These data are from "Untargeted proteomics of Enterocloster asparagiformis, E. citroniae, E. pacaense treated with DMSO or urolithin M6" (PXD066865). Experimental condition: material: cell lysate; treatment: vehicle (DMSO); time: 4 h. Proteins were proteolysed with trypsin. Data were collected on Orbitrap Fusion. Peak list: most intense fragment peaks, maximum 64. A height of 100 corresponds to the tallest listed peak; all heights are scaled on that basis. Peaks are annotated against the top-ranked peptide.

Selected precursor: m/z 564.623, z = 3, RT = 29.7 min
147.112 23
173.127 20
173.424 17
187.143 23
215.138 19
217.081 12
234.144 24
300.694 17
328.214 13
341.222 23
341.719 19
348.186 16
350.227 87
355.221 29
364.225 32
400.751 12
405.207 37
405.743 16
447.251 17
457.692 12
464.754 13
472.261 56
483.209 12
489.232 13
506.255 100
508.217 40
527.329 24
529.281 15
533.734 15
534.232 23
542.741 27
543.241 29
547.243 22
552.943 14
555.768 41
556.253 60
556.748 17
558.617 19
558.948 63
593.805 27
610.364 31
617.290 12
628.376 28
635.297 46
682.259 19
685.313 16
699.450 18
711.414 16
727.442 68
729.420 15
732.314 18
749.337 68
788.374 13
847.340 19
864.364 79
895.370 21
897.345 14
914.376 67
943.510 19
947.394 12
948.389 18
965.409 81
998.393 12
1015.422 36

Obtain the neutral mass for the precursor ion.
Result 1690.847 Da; calc: (m/z − 1.00728) × 3.

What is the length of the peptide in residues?
It has 15 residues.

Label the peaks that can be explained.
ion	m/z
y1 +K	147.112
y2 +S	234.144
y3 +N	348.186
y4 +G	405.207
y5 +T	506.255
y6 +E	635.297
y7 +N	749.337
y8 +D	864.364
y9 +T	965.409
y9^2	483.209
b4	527.329
b5 +T	628.376
b6 +V	727.442
b6^2	364.225
b8 +TD	943.510
b8^2	472.261
b9^2 +N	529.281
b10^2 +E	593.805
y5-17	489.232
y6-18	617.290
y7-17	732.314
y8-17	847.340
y9-18	947.394
y9-17	948.389
b5-18	610.364
b6-18^2	355.221
b7-18^2	405.743
a6	699.450
p-18^3	558.617
p-17^3	558.948
int IT-28	187.143
int IT	215.138
int TD	217.081

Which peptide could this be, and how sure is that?
KREITVTDNETGNSK - 99%

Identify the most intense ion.
Peak at m/z 506.255, assigned y5: the last 5 residues (TGNSK), charge 1+.